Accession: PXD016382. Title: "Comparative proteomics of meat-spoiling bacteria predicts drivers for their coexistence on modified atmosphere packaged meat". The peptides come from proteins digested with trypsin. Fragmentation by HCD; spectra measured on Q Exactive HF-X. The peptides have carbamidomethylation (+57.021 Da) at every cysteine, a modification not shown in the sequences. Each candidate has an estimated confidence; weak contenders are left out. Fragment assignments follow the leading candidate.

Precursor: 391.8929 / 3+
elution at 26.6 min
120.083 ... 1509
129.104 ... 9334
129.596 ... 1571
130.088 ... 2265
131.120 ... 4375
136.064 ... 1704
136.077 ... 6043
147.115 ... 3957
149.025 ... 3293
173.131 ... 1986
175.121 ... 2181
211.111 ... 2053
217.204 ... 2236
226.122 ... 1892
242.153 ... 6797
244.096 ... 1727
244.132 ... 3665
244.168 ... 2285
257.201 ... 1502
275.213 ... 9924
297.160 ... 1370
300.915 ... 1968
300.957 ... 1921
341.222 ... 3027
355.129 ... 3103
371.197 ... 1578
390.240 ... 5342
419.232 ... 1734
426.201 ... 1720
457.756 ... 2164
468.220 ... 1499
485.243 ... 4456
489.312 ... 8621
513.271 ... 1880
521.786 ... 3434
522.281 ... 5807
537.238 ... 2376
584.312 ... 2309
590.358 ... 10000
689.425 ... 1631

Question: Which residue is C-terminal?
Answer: K (lysine).

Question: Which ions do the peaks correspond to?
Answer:
- y(1)+, 147.12
- y(2)+, 275.21
- y(3)+, 390.24
- y(4)+, 489.31
- y(5)+, 590.36
- y(6)+, 689.43
- b(2)+, 242.15
- b(3)+, 371.20
- b(4)+, 485.24
- b(5)+, 584.31
- y(1)-H2O+, 129.10
- y(1)-NH3+, 130.09
- y(2)-H2O+, 257.20
- y(2)-NH3++, 129.60
- y(8)-H2O++, 457.76
- y(9)-H2O++, 521.79
- y(9)-NH3++, 522.28
- b(4)-NH3+, 468.22
- internal EN, 244.10
- internal DK, 244.13

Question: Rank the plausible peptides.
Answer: LQENVTVDKK
Chance of being right: 99%

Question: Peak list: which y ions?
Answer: y1, y2, y3, y4, y5 and y6.

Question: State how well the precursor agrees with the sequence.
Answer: The error is +14.3 ppm, given a calculated m/z of 391.8873.

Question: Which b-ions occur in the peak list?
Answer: b2, b3, b4 and b5.

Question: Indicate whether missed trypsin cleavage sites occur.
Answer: 1 in total, after K9.